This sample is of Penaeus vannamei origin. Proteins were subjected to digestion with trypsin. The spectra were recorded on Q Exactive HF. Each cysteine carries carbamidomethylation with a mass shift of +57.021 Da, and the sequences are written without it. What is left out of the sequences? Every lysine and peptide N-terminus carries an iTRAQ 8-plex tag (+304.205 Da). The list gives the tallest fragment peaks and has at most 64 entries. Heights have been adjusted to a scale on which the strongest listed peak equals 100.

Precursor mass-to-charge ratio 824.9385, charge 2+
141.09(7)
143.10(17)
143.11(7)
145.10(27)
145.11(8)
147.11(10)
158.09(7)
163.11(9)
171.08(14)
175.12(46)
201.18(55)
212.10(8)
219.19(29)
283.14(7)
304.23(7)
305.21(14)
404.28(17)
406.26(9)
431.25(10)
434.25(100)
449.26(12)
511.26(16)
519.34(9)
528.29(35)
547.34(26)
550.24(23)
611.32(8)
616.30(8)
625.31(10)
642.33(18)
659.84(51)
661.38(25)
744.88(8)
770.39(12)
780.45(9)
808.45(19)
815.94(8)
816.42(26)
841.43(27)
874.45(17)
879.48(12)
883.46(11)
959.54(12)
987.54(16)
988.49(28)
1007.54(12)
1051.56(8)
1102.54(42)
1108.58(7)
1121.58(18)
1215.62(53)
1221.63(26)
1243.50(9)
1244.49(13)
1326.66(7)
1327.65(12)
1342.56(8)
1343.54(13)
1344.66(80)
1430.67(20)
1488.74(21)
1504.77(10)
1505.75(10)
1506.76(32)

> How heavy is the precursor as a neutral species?
Subtract 1.00728 from the m/z and multiply the result by 2: 1647.862 Da.

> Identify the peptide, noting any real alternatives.
ELNFAQNPNAAR 0.99

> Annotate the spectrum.
158.09 is y(1)-NH3, 175.12 is y(1), 212.10 is NP internal, 283.14 is PNA internal, 406.26 is a(1), 434.25 is b(1), 511.26 is y(5)-NH3, 519.34 is a(2), 528.29 is y(5), 547.34 is b(2), 625.31 is y(6)-NH3, 642.33 is y(6), 661.38 is b(3), 770.39 is y(7), 780.45 is a(4), 808.45 is b(4), 815.94 is precursor-H2O++, 816.42 is precursor-NH3++, 841.43 is y(8), 879.48 is b(5), 988.49 is y(9), 1007.54 is b(6), 1102.54 is y(10), 1121.58 is b(7), 1215.62 is y(11)

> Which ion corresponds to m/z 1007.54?
Peak at m/z 1007.54, assigned b(6): the first 6 residues (ELNFAQ), charge 1+.

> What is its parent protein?
Serine proteinase inhibitor B3 (SERPINB3, A0A0N9MP48), residues 155 to 166 (not unique: other genes encoding it, 1).

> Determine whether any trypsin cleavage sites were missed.
None present.

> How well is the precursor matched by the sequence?
The m/z should be 824.9391 in theory, so the error is -0.7 ppm.